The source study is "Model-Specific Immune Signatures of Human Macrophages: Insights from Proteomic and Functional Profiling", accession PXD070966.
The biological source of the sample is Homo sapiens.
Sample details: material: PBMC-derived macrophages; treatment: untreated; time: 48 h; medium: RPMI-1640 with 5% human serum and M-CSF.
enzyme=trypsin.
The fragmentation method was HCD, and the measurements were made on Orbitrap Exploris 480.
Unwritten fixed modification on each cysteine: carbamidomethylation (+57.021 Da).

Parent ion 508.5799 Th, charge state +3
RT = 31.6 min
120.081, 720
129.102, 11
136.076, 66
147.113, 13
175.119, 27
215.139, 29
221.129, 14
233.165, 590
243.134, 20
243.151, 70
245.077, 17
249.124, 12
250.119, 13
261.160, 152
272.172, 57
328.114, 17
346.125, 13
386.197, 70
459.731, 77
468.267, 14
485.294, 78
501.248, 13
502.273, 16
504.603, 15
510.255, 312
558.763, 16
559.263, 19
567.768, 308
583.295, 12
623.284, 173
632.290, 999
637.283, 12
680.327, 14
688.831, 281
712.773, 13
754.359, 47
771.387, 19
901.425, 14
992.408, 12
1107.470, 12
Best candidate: FLEDTFGNDGRPR (0.99)
Formula: C66H98N20O22 | Share of listed intensity explained: 95% | Backbone bonds with an ion: 9 of 12 | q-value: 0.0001 | Source protein: Lysosomal alpha-mannosidase (MAN2B1, O00754) | Organism: Homo sapiens | Measured neutral mass: 1522.718 Da
Interpreted peaks: 120.081 is Imm-F, 175.119 is y1, 215.139 is internal LE-28, 221.129 is internal TF-28, 233.165 is a2, 243.134 is internal LE, 243.151 is y4^2+, 245.077 is internal ED, 249.124 is internal TF, 261.160 is b2, 272.172 is y2, 328.114 is internal EDT-18, 346.125 is internal EDT, 386.197 is y7^2+, 459.731 is y8^2+, 468.267 is y4-17, 485.294 is y4, 501.248 is y9-18^2+, 510.255 is y9^2+, 558.763 is y10-18^2+, 559.263 is y10-18^2+ isotope, 567.768 is y10^2+, 583.295 is y5-17, 623.284 is y11-18^2+, 632.290 is y11^2+, 688.831 is y12^2+, 754.359 is y7-17, 771.387 is y7, 901.425 is y8-17